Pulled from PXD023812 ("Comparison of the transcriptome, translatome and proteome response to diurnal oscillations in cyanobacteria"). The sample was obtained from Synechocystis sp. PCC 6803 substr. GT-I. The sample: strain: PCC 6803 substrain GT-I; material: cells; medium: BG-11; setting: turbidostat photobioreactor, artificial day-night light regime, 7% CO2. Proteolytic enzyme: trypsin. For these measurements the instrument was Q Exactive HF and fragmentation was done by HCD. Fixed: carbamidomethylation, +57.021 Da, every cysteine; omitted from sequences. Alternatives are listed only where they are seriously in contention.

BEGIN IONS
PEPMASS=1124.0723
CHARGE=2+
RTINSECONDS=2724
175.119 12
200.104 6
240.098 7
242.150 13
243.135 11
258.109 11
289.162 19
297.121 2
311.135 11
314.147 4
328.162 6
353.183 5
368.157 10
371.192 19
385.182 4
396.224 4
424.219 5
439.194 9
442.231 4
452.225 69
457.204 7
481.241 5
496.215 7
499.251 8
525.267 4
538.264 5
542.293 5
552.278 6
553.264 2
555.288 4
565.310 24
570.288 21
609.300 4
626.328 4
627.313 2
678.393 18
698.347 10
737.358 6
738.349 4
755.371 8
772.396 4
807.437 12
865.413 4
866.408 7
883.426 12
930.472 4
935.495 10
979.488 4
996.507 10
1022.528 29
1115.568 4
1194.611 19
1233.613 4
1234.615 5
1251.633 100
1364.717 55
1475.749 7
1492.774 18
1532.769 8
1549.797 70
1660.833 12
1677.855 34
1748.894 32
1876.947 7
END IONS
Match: GAIEQAQGQLGATSQELIYNR (99%)
PTMs: none; Elemental formula: C95H155N29O34; Precursor error: +0.4 ppm; Matched intensity: 91%; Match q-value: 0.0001; Order taken from the database: G1-I3, A12-T13
What each peak is: [(175.119, "y1"), (200.104, "internal-QA"), (240.098, "internal-EQ-H2O"), (242.150, "b3"), (243.135, "internal-IE"), (258.109, "internal-EQ"), (289.162, "y2"), (314.147, "internal-QGQ"), (328.162, "internal-QAQ"), (353.183, "b4-H2O"), (371.192, "b4"), (385.182, "internal-QAQG"), (442.231, "internal-AIEQ"), (452.225, "y3"), (457.204, "internal-EQAQ"), (481.241, "b5-H2O"), (499.251, "b5"), (542.293, "a6"), (552.278, "b6-H2O"), (553.264, "b6-NH3"), (565.310, "y4"), (570.288, "b6"), (678.393, "y5"), (698.347, "b7"), (737.358, "b8-H2O"), (738.349, "b8-NH3"), (755.371, "b8"), (807.437, "y6"), (865.413, "b9-H2O"), (866.408, "b9-NH3"), (883.426, "b9"), (930.472, "y17-NH3²⁺"), (935.495, "y7"), (979.488, "b10-NH3"), (996.507, "b10"), (1022.528, "y8"), (1115.568, "parent-NH3²⁺"), (1194.611, "y10"), (1233.613, "y11-H2O"), (1234.615, "y11-NH3"), (1251.633, "y11"), (1364.717, "y12"), (1475.749, "y13-NH3"), (1492.774, "y13"), (1532.769, "y14-NH3"), (1549.797, "y14"), (1660.833, "y15-NH3"), (1677.855, "y15"), (1748.894, "y16"), (1876.947, "y17")]